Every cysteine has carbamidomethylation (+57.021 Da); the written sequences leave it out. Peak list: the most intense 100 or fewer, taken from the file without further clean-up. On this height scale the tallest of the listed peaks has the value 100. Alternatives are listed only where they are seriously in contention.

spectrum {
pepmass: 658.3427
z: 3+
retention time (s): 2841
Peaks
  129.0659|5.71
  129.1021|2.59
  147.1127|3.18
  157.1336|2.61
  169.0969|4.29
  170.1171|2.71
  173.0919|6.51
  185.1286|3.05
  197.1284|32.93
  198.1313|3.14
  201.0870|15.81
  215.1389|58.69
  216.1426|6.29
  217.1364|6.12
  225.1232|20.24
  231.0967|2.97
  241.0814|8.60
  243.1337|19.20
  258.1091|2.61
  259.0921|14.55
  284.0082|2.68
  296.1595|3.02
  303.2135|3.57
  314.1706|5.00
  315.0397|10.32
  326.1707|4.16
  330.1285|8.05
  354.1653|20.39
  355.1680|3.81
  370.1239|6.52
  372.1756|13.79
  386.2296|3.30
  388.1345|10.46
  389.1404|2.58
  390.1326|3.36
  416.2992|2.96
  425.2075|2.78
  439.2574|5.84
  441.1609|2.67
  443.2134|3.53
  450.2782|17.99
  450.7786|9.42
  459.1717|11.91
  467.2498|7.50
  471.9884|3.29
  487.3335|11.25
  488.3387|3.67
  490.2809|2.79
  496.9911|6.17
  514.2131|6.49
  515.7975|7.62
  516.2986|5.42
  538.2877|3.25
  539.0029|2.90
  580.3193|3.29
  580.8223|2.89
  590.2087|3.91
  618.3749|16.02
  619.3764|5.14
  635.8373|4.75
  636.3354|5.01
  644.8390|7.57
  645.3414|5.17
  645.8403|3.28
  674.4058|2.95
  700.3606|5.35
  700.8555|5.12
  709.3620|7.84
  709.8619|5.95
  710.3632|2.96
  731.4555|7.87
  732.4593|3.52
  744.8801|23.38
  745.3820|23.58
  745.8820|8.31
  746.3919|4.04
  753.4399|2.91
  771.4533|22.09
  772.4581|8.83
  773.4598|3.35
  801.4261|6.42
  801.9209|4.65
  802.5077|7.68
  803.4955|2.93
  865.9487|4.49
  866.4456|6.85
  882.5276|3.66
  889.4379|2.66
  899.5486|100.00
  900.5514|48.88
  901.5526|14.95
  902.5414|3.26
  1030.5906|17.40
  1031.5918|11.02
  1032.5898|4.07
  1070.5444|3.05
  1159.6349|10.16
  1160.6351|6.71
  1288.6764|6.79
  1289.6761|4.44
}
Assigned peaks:
| m/z | ion |
|---|---|
| 129.1021 | y1-H2O |
| 147.1127 | y1 |
| 157.1336 | internal IA-CO |
| 169.0969 | internal PA |
| 173.0919 | internal AE-CO |
| 185.1286 | internal IA |
| 201.0870 | internal AE |
| 215.1389 | a2 |
| 216.1426 | a2 iso1 |
| 225.1232 | b2-H2O |
| 231.0967 | internal EQ(+0.98)-CO |
| 241.0814 | internal EQ(+0.98)-H2O |
| 243.1337 | b2 |
| 259.0921 | internal EQ(+0.98) |
| 296.1595 | internal EIA-H2O |
| 303.2135 | y2 |
| 314.1706 | internal EIA |
| 330.1285 | internal AEQ(+0.98) |
| 354.1653 | b3-H2O |
| 355.1680 | b3-H2O iso1 |
| 370.1239 | internal EQ(+0.98)E-H2O |
| 372.1756 | b3 |
| 388.1345 | internal EQ(+0.98)E |
| 389.1404 | internal EQ(+0.98)E iso1 |
| 390.1326 | internal Q(+0.98)EM |
| 416.2992 | y3 |
| 443.2134 | internal EIAE |
| 450.2782 | y8++ |
| 450.7786 | y8++ iso1 |
| 459.1717 | internal AEQ(+0.98)E |
| 467.2498 | b4-H2O |
| 487.3335 | y4 |
| 488.3387 | y4 iso1 |
| 515.7975 | y9++ |
| 516.2986 | y9++ iso1 |
| 538.2877 | b5-H2O |
| 580.3193 | y10++ |
| 580.8223 | y10++ iso1 |
| 618.3749 | y5 |
| 619.3764 | y5 iso1 |
| 635.8373 | y11-H2O++ |
| 636.3354 | y11-H2O++ iso1 |
| 644.8390 | y11++ |
| 645.3414 | y11++ iso1 |
| 645.8403 | y11++ iso2 |
| 700.3606 | y12-H2O++ |
| 709.3620 | y12++ |
| 709.8619 | y12++ iso1 |
| 710.3632 | y12++ iso2 |
| 731.4555 | y6 |
| 732.4593 | y6 iso1 |
| 744.8801 | y13++ |
| 745.3820 | y13++ iso1 |
| 745.8820 | y13++ iso2 |
| 801.4261 | y14++ |
| 801.9209 | y14++ iso1 |
| 865.9487 | y15++ |
| 866.4456 | y15++ iso1 |
| 882.5276 | y8-NH3 |
| 899.5486 | y8 |
| 900.5514 | y8 iso1 |
| 901.5526 | y8 iso2 |
| 1030.5906 | y9 |
| 1031.5918 | y9 iso1 |
| 1032.5898 | y9 iso2 |
| 1159.6349 | y10 |
| 1160.6351 | y10 iso1 |
| 1288.6764 | y11 |
| 1289.6761 | y11 iso1 |
Sequence: EIEIAEQ(+0.98)EMPALMALRK, firm, 99%
Mods: deamidation on Q7; Chemical formula: C85H145N21O28S2; Calculated monoisotopic mass: 1972.0009 Da; Explained intensity: 80%; Taxon: Homo sapiens; Precursor neutral mass: 1972.006 Da; Residues whose order the peaks leave open: E1-I2, P10-A11

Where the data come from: Taxonomy: Homo sapiens. The digest was prepared with trypsin. These are HCD spectra.